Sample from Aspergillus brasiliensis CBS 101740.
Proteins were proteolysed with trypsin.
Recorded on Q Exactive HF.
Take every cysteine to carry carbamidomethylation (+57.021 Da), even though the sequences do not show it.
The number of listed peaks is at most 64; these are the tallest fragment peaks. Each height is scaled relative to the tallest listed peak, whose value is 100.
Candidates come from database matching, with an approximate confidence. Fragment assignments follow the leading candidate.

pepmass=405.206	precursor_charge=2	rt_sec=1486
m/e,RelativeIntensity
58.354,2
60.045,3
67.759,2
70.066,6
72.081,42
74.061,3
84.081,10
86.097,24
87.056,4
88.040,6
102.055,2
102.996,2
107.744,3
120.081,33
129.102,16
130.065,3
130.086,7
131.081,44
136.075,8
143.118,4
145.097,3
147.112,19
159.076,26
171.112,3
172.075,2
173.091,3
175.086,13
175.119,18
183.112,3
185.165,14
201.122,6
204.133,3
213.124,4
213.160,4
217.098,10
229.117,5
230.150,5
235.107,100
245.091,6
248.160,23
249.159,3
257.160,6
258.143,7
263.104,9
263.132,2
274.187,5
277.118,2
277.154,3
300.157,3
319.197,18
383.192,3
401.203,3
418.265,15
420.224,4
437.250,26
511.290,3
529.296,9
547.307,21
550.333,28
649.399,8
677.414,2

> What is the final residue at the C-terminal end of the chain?
The residue is lysine (K).

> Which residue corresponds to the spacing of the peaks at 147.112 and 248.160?
Subtraction gives 101.048, which matches the residue mass of threonine (T) (101.048).

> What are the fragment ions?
{"147.11": "y1", "248.16": "y2", "319.20": "y3", "418.27": "y4", "547.31": "y5", "263.10": "b2", "129.10": "y1-H2O", "130.09": "y1-NH3", "230.15": "y2-H2O", "201.12": "y4-NH3++", "529.30": "y5-H2O", "245.09": "b2-H2O", "88.04": "a1", "235.11": "a2", "143.12": "internal VA-CO", "145.10": "internal AT-CO", "171.11": "internal VA", "173.09": "internal AT", "229.12": "internal EV", "277.12": "internal FE", "300.16": "internal EVA", "401.20": "internal EVAT", "72.08": "Imm-V", "74.06": "Imm-T", "84.08": "Imm-K-NH3", "102.06": "Imm-E", "120.08": "Imm-F"}

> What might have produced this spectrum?
  DFEVATK	99%
Looks chimeric with: SAVIYVR, 2+, precursor 404.24. Ions: b2 159.08, y1 175.12, b3 258.14, y2 274.19, y3 437.25, y4 550.33, y5 649.40